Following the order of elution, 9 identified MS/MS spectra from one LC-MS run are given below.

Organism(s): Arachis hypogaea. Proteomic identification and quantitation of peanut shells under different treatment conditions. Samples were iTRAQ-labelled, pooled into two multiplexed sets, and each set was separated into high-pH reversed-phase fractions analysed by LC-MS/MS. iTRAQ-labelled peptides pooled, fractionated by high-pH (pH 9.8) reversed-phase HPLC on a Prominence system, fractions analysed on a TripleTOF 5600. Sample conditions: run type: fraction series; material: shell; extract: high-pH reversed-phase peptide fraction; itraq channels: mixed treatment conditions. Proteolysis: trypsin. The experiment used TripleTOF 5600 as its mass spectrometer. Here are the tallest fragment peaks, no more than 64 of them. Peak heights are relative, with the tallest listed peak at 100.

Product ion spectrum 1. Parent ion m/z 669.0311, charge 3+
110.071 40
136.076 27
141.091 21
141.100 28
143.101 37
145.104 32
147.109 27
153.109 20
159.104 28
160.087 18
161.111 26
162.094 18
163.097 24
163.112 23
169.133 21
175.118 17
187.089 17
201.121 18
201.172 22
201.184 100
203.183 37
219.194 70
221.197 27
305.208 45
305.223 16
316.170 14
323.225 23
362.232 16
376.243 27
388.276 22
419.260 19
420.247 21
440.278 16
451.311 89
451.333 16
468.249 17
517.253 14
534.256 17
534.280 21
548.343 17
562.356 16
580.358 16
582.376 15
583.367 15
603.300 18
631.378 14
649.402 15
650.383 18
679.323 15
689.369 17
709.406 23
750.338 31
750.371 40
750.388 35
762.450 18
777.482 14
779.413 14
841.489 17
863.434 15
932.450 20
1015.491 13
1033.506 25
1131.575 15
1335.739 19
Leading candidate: (itraq8)-NDSELSTLSGVM(ox)K(itraq8) (confident)
Molecular formula: C70[13C]14H145N21[15N]2O30S
Precursor mass error: +2.8 ppm
Assigned peaks:
110.071 40 ?
136.076 27 ?
141.091 21 ?
141.100 28 ?
143.101 37 ?
145.104 32 ?
147.109 27 ?
153.109 20 ?
159.104 28 ?
160.087 18 ?
161.111 26 ?
162.094 18 ?
163.097 24 ?
163.112 23 ?
169.133 21 ?
175.118 17 ?
187.089 17 ?
201.121 18 ?
201.172 22 ?
201.184 100 ?
203.183 37 ?
219.194 70 ?
221.197 27 ?
305.208 45 ?
305.223 16 ?
316.170 14 ?
323.225 23 ?
362.232 16 ?
376.243 27 ?
388.276 22 ?
419.260 19 b1
420.247 21 ?
440.278 16 ?
451.311 89 y1
451.333 16 ?
468.249 17 ?
517.253 14 b2-NH3
534.256 17 ?
534.280 21 b2
548.343 17 ?
562.356 16 ?
580.358 16 ?
582.376 15 ?
583.367 15 ?
603.300 18 b3-H2O
631.378 14 ?
649.402 15 ?
650.383 18 ?
679.323 15 ?
689.369 17 ?
709.406 23 ?
750.338 31 ?
750.371 40 b4
750.388 35 ?
762.450 18 ?
777.482 14 y5-CH4SO
779.413 14 ?
841.489 17 y5
863.434 15 b5
932.450 20 b6-H2O
1015.491 13 ?
1033.506 25 b7-H2O
1131.575 15 ?
1335.739 19 ?

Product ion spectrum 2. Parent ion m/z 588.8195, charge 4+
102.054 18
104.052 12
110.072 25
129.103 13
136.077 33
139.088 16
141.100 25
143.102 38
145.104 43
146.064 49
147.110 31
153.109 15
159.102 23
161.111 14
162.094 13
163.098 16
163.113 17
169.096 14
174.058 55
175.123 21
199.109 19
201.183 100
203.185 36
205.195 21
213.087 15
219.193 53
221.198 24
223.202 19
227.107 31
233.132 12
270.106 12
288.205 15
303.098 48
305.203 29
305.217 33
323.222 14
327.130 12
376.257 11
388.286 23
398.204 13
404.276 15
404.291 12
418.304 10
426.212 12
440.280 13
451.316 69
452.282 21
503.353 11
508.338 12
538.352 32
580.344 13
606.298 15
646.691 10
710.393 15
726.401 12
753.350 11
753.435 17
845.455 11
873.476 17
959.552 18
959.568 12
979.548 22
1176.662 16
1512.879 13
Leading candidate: (ac)-MELPNGGVTK(itraq8)PESQSK(itraq8) (probable)
Molecular formula: C87[13C]14H170N26[15N]2O33S
Precursor mass error: -5.4 ppm
Assigned peaks:
102.054 18 imm(E)
104.052 12 imm(M)
110.072 25 ?
129.103 13 ?
136.077 33 ?
139.088 16 ?
141.100 25 ?
143.102 38 ?
145.104 43 ?
146.064 49 a1
147.110 31 ?
153.109 15 ?
159.102 23 ?
161.111 14 ?
162.094 13 ?
163.098 16 ?
163.113 17 ?
169.096 14 ?
174.058 55 b1
175.123 21 ?
199.109 19 ?
201.183 100 ?
203.185 36 ?
205.195 21 ?
213.087 15 ?
219.193 53 ?
221.198 24 ?
223.202 19 ?
227.107 31 ?
233.132 12 ?
270.106 12 ?
288.205 15 ?
303.098 48 b2
305.203 29 ?
305.217 33 ?
323.222 14 ?
327.130 12 ?
376.257 11 ?
388.286 23 ?
398.204 13 ?
404.276 15 ?
404.291 12 ?
418.304 10 ?
426.212 12 ?
440.280 13 ?
451.316 69 y1
452.282 21 ?
503.353 11 ?
508.338 12 ?
538.352 32 y2
580.344 13 ?
606.298 15 ?
646.691 10 ?
710.393 15 ?
726.401 12 ?
753.350 11 ?
753.435 17 y4
845.455 11 ?
873.476 17 ?
959.552 18 ?
959.568 12 ?
979.548 22 y6
1176.662 16 ?
1512.879 13 y8

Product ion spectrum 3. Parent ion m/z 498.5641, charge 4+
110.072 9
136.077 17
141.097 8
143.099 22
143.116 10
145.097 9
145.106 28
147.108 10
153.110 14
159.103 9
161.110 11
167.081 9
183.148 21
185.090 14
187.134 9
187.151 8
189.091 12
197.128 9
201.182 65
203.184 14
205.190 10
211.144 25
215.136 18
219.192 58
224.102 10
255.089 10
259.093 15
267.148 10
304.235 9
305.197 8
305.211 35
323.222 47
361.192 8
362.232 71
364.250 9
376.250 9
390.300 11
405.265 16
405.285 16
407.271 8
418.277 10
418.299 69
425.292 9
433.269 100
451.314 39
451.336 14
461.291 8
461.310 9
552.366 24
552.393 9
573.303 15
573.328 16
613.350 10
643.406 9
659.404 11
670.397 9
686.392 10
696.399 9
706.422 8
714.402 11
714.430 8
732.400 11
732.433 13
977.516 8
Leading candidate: (itraq8)-GAPTTPLITIAVTK(itraq8) (probable)
Molecular formula: C77[13C]14H159N21[15N]2O25
Precursor mass error: -0.7 ppm
Assigned peaks:
110.072 9 ?
136.077 17 ?
141.097 8 ?
143.099 22 ?
143.116 10 ?
145.097 9 ?
145.106 28 ?
147.108 10 ?
153.110 14 ?
159.103 9 ?
161.110 11 ?
167.081 9 ?
183.148 21 ?
185.090 14 ?
187.134 9 ?
187.151 8 ?
189.091 12 ?
197.128 9 ?
201.182 65 ?
203.184 14 ?
205.190 10 ?
211.144 25 ?
215.136 18 ?
219.192 58 ?
224.102 10 ?
255.089 10 ?
259.093 15 ?
267.148 10 ?
304.235 9 ?
305.197 8 ?
305.211 35 intact tag
323.222 47 ?
361.192 8 ?
362.232 71 b1
364.250 9 ?
376.250 9 ?
390.300 11 ?
405.265 16 ?
405.285 16 ?
407.271 8 ?
418.277 10 y5(2+)
418.299 69 ?
425.292 9 ?
433.269 100 b2
451.314 39 y1
451.336 14 ?
461.291 8 ?
461.310 9 ?
552.366 24 y2
552.393 9 ?
573.303 15 ?
573.328 16 ?
613.350 10 b4-H2O
643.406 9 ?
659.404 11 ?
670.397 9 ?
686.392 10 ?
696.399 9 ?
706.422 8 ?
714.402 11 b5-H2O
714.430 8 ?
732.400 11 ?
732.433 13 b5
977.516 8 ?

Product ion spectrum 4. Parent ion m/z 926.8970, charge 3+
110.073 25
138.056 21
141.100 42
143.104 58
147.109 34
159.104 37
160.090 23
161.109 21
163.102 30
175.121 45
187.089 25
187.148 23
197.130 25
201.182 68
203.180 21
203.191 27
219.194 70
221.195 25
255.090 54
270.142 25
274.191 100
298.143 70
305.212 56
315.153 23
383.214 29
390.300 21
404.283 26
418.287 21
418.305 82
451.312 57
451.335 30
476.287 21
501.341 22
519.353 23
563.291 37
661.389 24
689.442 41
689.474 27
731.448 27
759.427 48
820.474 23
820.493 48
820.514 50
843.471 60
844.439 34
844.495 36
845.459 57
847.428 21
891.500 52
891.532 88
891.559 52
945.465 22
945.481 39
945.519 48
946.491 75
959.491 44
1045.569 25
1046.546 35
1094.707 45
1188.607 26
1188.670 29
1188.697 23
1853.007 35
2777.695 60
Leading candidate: (itraq8)-ITIGMAPAELAVVNPNK(itraq8)K(itraq8) (probable)
Molecular formula: C104[13C]21H216N31[15N]3O33S
Precursor mass error: +3.1 ppm
Assigned peaks:
110.073 25 ?
138.056 21 ?
141.100 42 ?
143.104 58 ?
147.109 34 ?
159.104 37 ?
160.090 23 ?
161.109 21 ?
163.102 30 ?
175.121 45 ?
187.089 25 ?
187.148 23 ?
197.130 25 ?
201.182 68 ?
203.180 21 ?
203.191 27 ?
219.194 70 ?
221.195 25 ?
255.090 54 ?
270.142 25 ?
274.191 100 ?
298.143 70 ?
305.212 56 intact tag
315.153 23 ?
383.214 29 ?
390.300 21 a1
404.283 26 ?
418.287 21 ?
418.305 82 b1
451.312 57 y1
451.335 30 ?
476.287 21 ?
501.341 22 b2-H2O
519.353 23 b2
563.291 37 ?
661.389 24 ?
689.442 41 b4
689.474 27 ?
731.448 27 ?
759.427 48 ?
820.474 23 ?
820.493 48 b5
820.514 50 ?
843.471 60 ?
844.439 34 ?
844.495 36 ?
845.459 57 ?
847.428 21 ?
891.500 52 ?
891.532 88 b6
891.559 52 ?
945.465 22 ?
945.481 39 ?
945.519 48 ?
946.491 75 ?
959.491 44 ?
1045.569 25 ?
1046.546 35 ?
1094.707 45 y4
1188.607 26 ?
1188.670 29 b9
1188.697 23 ?
1853.007 35 ?
2777.695 60 ?

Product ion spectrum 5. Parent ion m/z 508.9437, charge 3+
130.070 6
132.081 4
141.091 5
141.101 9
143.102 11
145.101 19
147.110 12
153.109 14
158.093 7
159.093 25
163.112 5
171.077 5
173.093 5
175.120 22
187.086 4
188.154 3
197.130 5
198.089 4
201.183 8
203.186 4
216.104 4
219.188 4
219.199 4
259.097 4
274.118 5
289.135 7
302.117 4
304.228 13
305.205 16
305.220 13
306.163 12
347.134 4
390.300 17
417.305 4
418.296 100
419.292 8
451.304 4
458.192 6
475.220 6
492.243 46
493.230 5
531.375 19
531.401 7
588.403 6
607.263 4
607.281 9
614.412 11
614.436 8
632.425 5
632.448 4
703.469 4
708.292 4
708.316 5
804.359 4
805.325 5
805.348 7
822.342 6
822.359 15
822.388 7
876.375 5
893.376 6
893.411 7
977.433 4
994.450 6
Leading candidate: (itraq8)-LITANTDWMR (confident)
Molecular formula: C60[13C]7H109N18[15N]O19S
Precursor mass error: +1.3 ppm
Assigned peaks:
130.070 6 ?
132.081 4 ?
141.091 5 ?
141.101 9 ?
143.102 11 ?
145.101 19 ?
147.110 12 ?
153.109 14 ?
158.093 7 y1-NH3
159.093 25 imm(W)
163.112 5 ?
171.077 5 ?
173.093 5 int TA
175.120 22 y1
187.086 4 ?
188.154 3 ?
197.130 5 ?
198.089 4 ?
201.183 8 ?
203.186 4 ?
216.104 4 ?
219.188 4 ?
219.199 4 ?
259.097 4 ?
274.118 5 int DW-CO
289.135 7 y2-NH3
302.117 4 int DW
304.228 13 ?
305.205 16 ?
305.220 13 ?
306.163 12 y2
347.134 4 ?
390.300 17 a1
417.305 4 ?
418.296 100 b1
419.292 8 ?
451.304 4 ?
458.192 6 ?
475.220 6 y3-NH3
492.243 46 y3
493.230 5 ?
531.375 19 b2
531.401 7 ?
588.403 6 ?
607.263 4 y4
607.281 9 ?
614.412 11 b3-H2O
614.436 8 ?
632.425 5 b3
632.448 4 ?
703.469 4 b4
708.292 4 ?
708.316 5 y5
804.359 4 y6-H2O
805.325 5 y6-NH3
805.348 7 ?
822.342 6 ?
822.359 15 y6
822.388 7 ?
876.375 5 y7-NH3
893.376 6 ?
893.411 7 y7
977.433 4 y8-NH3
994.450 6 y8

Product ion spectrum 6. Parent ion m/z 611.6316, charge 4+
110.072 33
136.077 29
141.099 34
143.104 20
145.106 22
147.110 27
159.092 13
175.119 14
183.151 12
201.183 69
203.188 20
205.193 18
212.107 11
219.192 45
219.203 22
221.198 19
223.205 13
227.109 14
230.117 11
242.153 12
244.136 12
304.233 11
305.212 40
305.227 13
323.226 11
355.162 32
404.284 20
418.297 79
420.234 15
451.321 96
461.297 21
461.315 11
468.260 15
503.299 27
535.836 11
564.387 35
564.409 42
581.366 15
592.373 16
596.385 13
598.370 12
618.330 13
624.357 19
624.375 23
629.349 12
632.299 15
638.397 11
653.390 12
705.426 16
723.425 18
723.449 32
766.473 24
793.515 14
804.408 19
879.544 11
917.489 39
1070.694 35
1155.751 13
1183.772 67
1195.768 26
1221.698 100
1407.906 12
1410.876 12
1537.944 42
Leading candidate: (itraq8)-IYGK(itraq8)LPEQLTQLK(itraq8) (confident)
Molecular formula: C92[13C]21H191N26[15N]3O29
Precursor mass error: -0.2 ppm
Assigned peaks:
110.072 33 ?
136.077 29 imm(Y)
141.099 34 ?
143.104 20 ?
145.106 22 ?
147.110 27 ?
159.092 13 ?
175.119 14 ?
183.151 12 ?
201.183 69 ?
203.188 20 ?
205.193 18 ?
212.107 11 ?
219.192 45 ?
219.203 22 ?
221.198 19 ?
223.205 13 ?
227.109 14 ?
230.117 11 ?
242.153 12 ?
244.136 12 ?
304.233 11 ?
305.212 40 ?
305.227 13 ?
323.226 11 ?
355.162 32 int PEQ
404.284 20 ?
418.297 79 b1
420.234 15 ?
451.321 96 y1
461.297 21 ?
461.315 11 ?
468.260 15 ?
503.299 27 ?
535.836 11 b4(2+)
564.387 35 ?
564.409 42 y2
581.366 15 b2
592.373 16 ?
596.385 13 ?
598.370 12 ?
618.330 13 ?
624.357 19 ?
624.375 23 ?
629.349 12 ?
632.299 15 ?
638.397 11 b3
653.390 12 ?
705.426 16 b7(2+)
723.425 18 ?
723.449 32 ?
766.473 24 ?
793.515 14 y4
804.408 19 ?
879.544 11 ?
917.489 39 ?
1070.694 35 b4
1155.751 13 ?
1183.772 67 b5
1195.768 26 ?
1221.698 100 ?
1407.906 12 ?
1410.876 12 ?
1537.944 42 b8

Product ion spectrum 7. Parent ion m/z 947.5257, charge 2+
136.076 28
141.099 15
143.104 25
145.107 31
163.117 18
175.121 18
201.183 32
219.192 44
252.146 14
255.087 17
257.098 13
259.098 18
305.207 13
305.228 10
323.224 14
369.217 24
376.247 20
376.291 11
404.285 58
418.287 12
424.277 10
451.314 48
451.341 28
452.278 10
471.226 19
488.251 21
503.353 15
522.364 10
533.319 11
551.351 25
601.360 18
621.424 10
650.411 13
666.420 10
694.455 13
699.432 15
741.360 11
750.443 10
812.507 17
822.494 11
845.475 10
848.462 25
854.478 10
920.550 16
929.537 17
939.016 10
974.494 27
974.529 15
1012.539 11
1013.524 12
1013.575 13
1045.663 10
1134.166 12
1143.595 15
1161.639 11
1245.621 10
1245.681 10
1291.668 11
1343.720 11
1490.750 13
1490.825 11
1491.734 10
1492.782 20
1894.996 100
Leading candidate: (itraq8)-VFVGNVPFEIPSER (probable)
Molecular formula: C81[13C]7H136N21[15N]O24
Precursor mass error: +3.5 ppm
Assigned peaks:
136.076 28 ?
141.099 15 ?
143.104 25 ?
145.107 31 ?
163.117 18 ?
175.121 18 y1
201.183 32 ?
219.192 44 ?
252.146 14 ?
255.087 17 ?
257.098 13 ?
259.098 18 ?
305.207 13 ?
305.228 10 ?
323.224 14 ?
369.217 24 ?
376.247 20 ?
376.291 11 a1
404.285 58 b1
418.287 12 ?
424.277 10 ?
451.314 48 ?
451.341 28 ?
452.278 10 ?
471.226 19 y4-NH3
488.251 21 y4
503.353 15 ?
522.364 10 ?
533.319 11 ?
551.351 25 b2
601.360 18 ?
621.424 10 ?
650.411 13 b3
666.420 10 ?
694.455 13 ?
699.432 15 ?
741.360 11 ?
750.443 10 ?
812.507 17 ?
822.494 11 ?
845.475 10 ?
848.462 25 ?
854.478 10 ?
920.550 16 b6
929.537 17 ?
939.016 10 precursor-NH3(2+)
974.494 27 y8
974.529 15 ?
1012.539 11 ?
1013.524 12 ?
1013.575 13 ?
1045.663 10 ?
1134.166 12 ?
1143.595 15 ?
1161.639 11 ?
1245.621 10 ?
1245.681 10 ?
1291.668 11 ?
1343.720 11 y12
1490.750 13 y13
1490.825 11 ?
1491.734 10 ?
1492.782 20 ?
1894.996 100 ?

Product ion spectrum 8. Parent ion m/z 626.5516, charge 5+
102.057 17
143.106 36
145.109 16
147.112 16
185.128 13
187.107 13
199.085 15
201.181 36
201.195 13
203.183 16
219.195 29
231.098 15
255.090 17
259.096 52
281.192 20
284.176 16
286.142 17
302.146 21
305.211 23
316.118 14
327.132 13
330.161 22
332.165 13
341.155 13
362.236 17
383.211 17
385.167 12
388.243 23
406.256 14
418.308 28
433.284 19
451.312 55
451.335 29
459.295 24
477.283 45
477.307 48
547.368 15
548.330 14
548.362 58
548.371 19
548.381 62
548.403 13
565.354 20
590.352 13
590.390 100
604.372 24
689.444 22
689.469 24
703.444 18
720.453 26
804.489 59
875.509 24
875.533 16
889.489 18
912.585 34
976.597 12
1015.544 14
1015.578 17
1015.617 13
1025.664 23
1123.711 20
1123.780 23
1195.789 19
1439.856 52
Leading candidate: (itraq8)-TALVDAASVSSLMTTTEAVVSELPK(itraq8) (probable)
Molecular formula: C122[13C]14H234N32[15N]2O46S
Precursor mass error: +2.2 ppm
Assigned peaks:
102.057 17 ?
143.106 36 ?
145.109 16 ?
147.112 16 ?
185.128 13 ?
187.107 13 ?
199.085 15 ?
201.181 36 ?
201.195 13 ?
203.183 16 ?
219.195 29 ?
231.098 15 ?
255.090 17 ?
259.096 52 ?
281.192 20 ?
284.176 16 ?
286.142 17 ?
302.146 21 ?
305.211 23 intact tag
316.118 14 ?
327.132 13 ?
330.161 22 ?
332.165 13 int SLM
341.155 13 ?
362.236 17 ?
383.211 17 ?
385.167 12 ?
388.243 23 ?
406.256 14 b1
418.308 28 ?
433.284 19 ?
451.312 55 y1
451.335 29 ?
459.295 24 b2-H2O
477.283 45 ?
477.307 48 ?
547.368 15 ?
548.330 14 ?
548.362 58 ?
548.371 19 y2
548.381 62 ?
548.403 13 ?
565.354 20 ?
590.352 13 ?
590.390 100 b3
604.372 24 ?
689.444 22 b4
689.469 24 ?
703.444 18 ?
720.453 26 ?
804.489 59 b5
875.509 24 b6
875.533 16 ?
889.489 18 ?
912.585 34 ?
976.597 12 y6
1015.544 14 ?
1015.578 17 b8-H2O
1015.617 13 ?
1025.664 23 ?
1123.711 20 ?
1123.780 23 ?
1195.789 19 ?
1439.856 52 ?

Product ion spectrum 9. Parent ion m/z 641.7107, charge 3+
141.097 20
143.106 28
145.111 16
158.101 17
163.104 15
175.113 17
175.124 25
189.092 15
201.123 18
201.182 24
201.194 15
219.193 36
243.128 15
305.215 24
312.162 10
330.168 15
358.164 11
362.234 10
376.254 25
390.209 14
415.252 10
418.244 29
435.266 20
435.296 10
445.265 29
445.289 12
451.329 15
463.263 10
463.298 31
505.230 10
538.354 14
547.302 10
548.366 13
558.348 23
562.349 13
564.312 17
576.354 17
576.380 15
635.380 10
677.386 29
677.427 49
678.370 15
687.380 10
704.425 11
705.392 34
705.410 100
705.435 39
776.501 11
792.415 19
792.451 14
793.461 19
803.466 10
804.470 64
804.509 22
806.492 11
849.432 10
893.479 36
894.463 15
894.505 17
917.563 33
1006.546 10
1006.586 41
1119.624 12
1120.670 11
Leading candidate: (itraq8)-ASLEVLITDLEFLR (confident)
Molecular formula: C81[13C]7H147N20[15N]O26
Precursor mass error: +3.7 ppm
Assigned peaks:
141.097 20 ?
143.106 28 ?
145.111 16 ?
158.101 17 ?
163.104 15 ?
175.113 17 ?
175.124 25 ?
189.092 15 ?
201.123 18 ?
201.182 24 ?
201.194 15 ?
219.193 36 ?
243.128 15 ?
305.215 24 ?
312.162 10 ?
330.168 15 ?
358.164 11 ?
362.234 10 ?
376.254 25 b1
390.209 14 ?
415.252 10 ?
418.244 29 y3-NH3
435.266 20 y3
435.296 10 ?
445.265 29 b2-H2O
445.289 12 ?
451.329 15 ?
463.263 10 ?
463.298 31 ?
505.230 10 ?
538.354 14 ?
547.302 10 ?
548.366 13 a3
558.348 23 b3-H2O
562.349 13 ?
564.312 17 y4
576.354 17 b3
576.380 15 ?
635.380 10 ?
677.386 29 y5
677.427 49 ?
678.370 15 ?
687.380 10 b4-H2O
704.425 11 ?
705.392 34 ?
705.410 100 b4
705.435 39 ?
776.501 11 ?
792.415 19 y6
792.451 14 ?
793.461 19 ?
803.466 10 ?
804.470 64 b5
804.509 22 ?
806.492 11 ?
849.432 10 ?
893.479 36 y7
894.463 15 ?
894.505 17 ?
917.563 33 b6
1006.546 10 y8
1006.586 41 ?
1119.624 12 y9
1120.670 11 ?